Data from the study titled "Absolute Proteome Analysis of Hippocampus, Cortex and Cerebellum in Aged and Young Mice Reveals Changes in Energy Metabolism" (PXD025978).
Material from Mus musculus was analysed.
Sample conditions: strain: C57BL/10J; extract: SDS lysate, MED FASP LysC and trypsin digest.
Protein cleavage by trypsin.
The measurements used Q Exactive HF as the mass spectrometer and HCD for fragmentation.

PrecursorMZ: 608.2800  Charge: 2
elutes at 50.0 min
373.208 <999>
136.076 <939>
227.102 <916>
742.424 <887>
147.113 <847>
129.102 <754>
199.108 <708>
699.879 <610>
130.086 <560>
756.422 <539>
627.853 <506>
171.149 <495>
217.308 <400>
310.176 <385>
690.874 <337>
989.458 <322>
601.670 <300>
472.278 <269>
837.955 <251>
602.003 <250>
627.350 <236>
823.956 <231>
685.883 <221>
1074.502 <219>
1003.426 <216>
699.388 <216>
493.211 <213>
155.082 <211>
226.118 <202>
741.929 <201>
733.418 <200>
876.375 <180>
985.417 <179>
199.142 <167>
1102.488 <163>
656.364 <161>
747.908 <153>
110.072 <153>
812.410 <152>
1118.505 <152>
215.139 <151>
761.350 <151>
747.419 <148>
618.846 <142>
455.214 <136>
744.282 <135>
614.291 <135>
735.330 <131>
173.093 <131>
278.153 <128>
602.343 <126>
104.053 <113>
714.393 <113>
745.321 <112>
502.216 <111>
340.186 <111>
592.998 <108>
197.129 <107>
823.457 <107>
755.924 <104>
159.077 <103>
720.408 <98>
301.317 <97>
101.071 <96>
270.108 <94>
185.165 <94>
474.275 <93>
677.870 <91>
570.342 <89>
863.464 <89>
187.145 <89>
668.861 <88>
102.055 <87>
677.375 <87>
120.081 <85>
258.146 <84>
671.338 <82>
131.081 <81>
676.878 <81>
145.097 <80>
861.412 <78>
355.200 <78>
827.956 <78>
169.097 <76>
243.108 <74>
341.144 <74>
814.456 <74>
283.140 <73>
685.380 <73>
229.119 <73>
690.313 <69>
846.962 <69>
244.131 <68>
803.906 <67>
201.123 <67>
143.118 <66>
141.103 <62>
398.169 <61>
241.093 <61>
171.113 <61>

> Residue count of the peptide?
11 amino acid residues.

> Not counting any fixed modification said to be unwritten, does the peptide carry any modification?
None to report.

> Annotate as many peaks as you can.
102.055 = imm. E; 129.102 = y1-H2O; 130.086 = y1-NH3; 147.113 = y1; 199.108 = a2; 227.102 = b2; 258.146 = y2-H2O; 340.186 = b3; 355.200 = y3-H2O; 373.208 = y3; 455.214 = b4; 472.278 = y4; 690.313 = y6; 744.282 = b7; 761.350 = y7; 876.375 = y8; 989.458 = y9; 1118.505 = y10

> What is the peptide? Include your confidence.
* PELDACDVPEK (confidence 99%)

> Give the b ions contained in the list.
b2, b3, b4 and b7.

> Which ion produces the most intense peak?
Ion: y3. m/z: 373.208. Corresponds to the last 3 residues (PEK), charge 1+.

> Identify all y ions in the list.
y1, y3, y4, y6, y7, y8, y9 and y10.

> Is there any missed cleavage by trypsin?
No missed cleavages.